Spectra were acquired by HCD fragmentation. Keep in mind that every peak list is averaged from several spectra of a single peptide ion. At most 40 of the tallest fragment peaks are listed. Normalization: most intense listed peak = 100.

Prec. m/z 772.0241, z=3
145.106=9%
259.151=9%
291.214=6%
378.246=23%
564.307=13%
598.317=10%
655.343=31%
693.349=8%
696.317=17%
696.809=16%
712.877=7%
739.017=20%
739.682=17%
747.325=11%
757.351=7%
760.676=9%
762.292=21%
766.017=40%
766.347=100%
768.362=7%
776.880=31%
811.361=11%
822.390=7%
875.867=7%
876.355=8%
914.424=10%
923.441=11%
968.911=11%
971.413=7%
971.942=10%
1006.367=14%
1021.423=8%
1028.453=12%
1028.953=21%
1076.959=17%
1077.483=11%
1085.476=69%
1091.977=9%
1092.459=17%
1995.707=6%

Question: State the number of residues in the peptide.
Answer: Peptide length = 16 residues.

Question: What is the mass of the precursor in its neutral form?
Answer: The value is 2313.050 Da, the product of (m/z − 1.00728) and 3.

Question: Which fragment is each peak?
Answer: 766.347 precursor-NH3^3+; 766.017 precursor-H2O^3+; 776.880 y11^2+; 655.343 y9^2+; 378.246 y2; 1028.953 y15^2+ M+1; 762.292 b5; 696.317 b9^2+; 696.809 b9^2+ M+1; 564.307 y4; 1028.453 y15^2+; 811.361 b11^2+; 923.441 y7; 968.911 b14^2+; 914.424 y13^2+; 598.317 y8^2+; 259.151 b1; 145.106 cleaved tag; 693.349 y5; 876.355 b12^2+ M+1; 822.390 y6; 875.867 b12^2+; 971.413 y14^2+; 768.362 y11-NH3^2+; 291.214 y1

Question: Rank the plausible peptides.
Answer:
- (+144.10)-NNNC(+57.02)DENNK(+144.10)TEEGESK(+144.10), 0.99

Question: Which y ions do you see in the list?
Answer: y1, y2, y4, y5, y6, y7, y8, y9, y11, y13, y14 and y15.